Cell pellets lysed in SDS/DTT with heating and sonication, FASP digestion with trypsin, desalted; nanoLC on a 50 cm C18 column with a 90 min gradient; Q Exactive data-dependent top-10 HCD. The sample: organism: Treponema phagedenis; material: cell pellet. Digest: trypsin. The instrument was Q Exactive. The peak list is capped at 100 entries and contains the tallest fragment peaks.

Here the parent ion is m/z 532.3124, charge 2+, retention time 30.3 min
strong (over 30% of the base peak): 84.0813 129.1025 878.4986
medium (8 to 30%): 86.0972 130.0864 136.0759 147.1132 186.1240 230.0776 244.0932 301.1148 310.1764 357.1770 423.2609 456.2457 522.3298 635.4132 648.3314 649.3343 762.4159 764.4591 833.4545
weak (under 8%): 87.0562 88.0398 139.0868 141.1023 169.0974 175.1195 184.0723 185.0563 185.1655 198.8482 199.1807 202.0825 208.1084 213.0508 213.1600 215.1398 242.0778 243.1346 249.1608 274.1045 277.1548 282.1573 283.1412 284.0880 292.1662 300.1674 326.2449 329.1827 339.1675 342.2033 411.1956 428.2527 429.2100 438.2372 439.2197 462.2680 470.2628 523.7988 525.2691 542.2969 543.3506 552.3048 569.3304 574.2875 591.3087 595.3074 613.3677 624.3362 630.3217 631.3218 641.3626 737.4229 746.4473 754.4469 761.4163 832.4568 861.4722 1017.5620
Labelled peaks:
* 147.11 = y(1) +K
* 310.18 = y(2) +Y
* 423.26 = y(3) +L
* 522.33 = y(4) +V
* 635.41 = y(5) +L
* 764.46 = y(6) +E
* 878.50 = y(7) +N
* 186.12 = b(2) +GK
* 300.17 = b(3) +N
* 429.21 = b(4) +E
* 542.30 = b(5) +L
* 641.36 = b(6) +V
* 754.45 = b(7) +L
* 129.10 = y(1)-H2O
* 130.09 = y(1)-NH3
* 292.17 = y(2)-H2O
* 746.45 = y(6)-H2O
* 861.47 = y(7)-NH3
* 169.10 = b(2)-NH3
* 282.16 = b(3)-H2O
* 283.14 = b(3)-NH3
* 411.20 = b(4)-H2O
* 525.27 = b(5)-NH3
* 624.34 = b(6)-NH3
* 737.42 = b(7)-NH3
* 613.37 = a(6)
* 523.80 = precursor-NH3²⁺
* 185.17 = int(LV-CO)
* 213.16 = int(LV)
* 215.14 = int(EL-CO)
* 243.13 = int(EL)
* 244.09 = int(NE)
* 249.16 = int(LY-CO)
* 277.15 = int(LY)
* 326.24 = int(LVL)
* 339.17 = int(NEL-H2O)
* 342.20 = int(ELV)
* 357.18 = int(NEL)
* 456.25 = int(NELV)
* 84.08 = Imm-K-NH3
* 86.10 = Imm-L/I
* 87.06 = Imm-N
* 136.08 = Imm-Y
First choice: GKNELVLYK
ID confidence: 99%
Close rivals: none found
Modified residues: none
Elemental formula: C49H82N12O14
Calculated monoisotopic mass: 1062.6073 Da
Precursor error: +2.7 ppm
Explained intensity: 74%
Observed mass: 1062.610 Da
Order not fixed by the main ion series: G1-K2
Apparently also in the isolation window: NDAIGESISR (2+), giving y(1) 175.12, b(2) 230.08, b(3) 301.11, y(4) 462.27, y(5) 591.31, y(6) 648.33, y(7) 761.42, y(8) 832.46